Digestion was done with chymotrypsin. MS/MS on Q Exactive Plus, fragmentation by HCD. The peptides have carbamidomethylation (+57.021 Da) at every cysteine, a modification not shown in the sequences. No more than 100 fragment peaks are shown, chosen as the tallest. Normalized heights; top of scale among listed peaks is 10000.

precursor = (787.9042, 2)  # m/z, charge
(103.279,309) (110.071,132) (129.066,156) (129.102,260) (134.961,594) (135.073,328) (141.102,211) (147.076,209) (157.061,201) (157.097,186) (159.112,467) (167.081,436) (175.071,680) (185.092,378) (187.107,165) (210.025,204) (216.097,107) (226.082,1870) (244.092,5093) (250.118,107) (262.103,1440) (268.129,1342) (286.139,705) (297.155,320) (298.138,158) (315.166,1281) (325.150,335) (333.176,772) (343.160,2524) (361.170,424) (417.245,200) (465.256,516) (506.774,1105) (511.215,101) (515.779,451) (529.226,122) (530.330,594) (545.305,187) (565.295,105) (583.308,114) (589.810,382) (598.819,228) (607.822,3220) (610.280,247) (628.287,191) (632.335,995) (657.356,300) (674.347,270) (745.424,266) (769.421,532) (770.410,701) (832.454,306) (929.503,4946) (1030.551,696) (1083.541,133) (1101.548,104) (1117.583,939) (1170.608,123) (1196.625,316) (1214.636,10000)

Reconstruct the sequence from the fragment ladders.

With m/z 787.9042 and charge 2+, the precursor has a neutral mass of 1573.794 Da.

Starting from water plus a proton (19.018), the y series reads from the C-terminus:
y 417.245: +398.227 = a gap (residues unknown)
y 545.305: +128.060 = Q
y 632.335: +87.030 = S
y 745.424: +113.089 = L/I
y 832.454: +87.030 = S
y 929.503: +97.049 = P
y 1030.551: +101.048 = T
y 1117.583: +87.032 = S
y 1214.636: +97.053 = P
From the end of the y ladder to the whole peptide (MH+): 360.17 = a gap (residues unknown)

b ladder from the N-terminus, baseline proton = 1.007:
b2 175.071: +174.064 = maybe S + S
b3 262.103: +87.032 = S
b4 361.170: +99.067 = V

These singly charged ions give only part of the sequence: <174.064>SVPSTPSLSQ<398.227>. Read L as L or I.

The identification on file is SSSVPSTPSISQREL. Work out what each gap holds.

Gap 174.064 -> SS (174.064)
Gap 398.227 -> REL (398.228)
The whole peptide comes to 1573.795 Da, against 1573.794 measured.

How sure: firm
Peak labels: a2 (147.08) | b2-18 (157.06) | internal PS-28 (157.10) | internal SV-28 (159.11) | internal PS-18 (167.08) | b2 (175.07) | internal PS (185.09) | internal SV (187.11) | internal SQ (216.10) | b3-18 (244.09) | b3 (262.10) | internal PST-18 (268.13) | internal PST (286.14) | a4 (333.18) | b4-18 (343.16) | b4 (361.17) | y3 (417.25) | y8(2+) (465.26) | y9-18(2+) (506.77) | y9(2+) (515.78) | y4 (545.31) | internal PSTPSI (583.31) | y11-18(2+) (598.82) | y11(2+) (607.82) | b7-18 (628.29) | y5 (632.34) | y12(2+) (657.36) | y6 (745.42) | y7 (832.45) | y8 (929.50) | y9 (1030.55) | y10 (1117.58) | y11-18 (1196.63) | y11 (1214.64)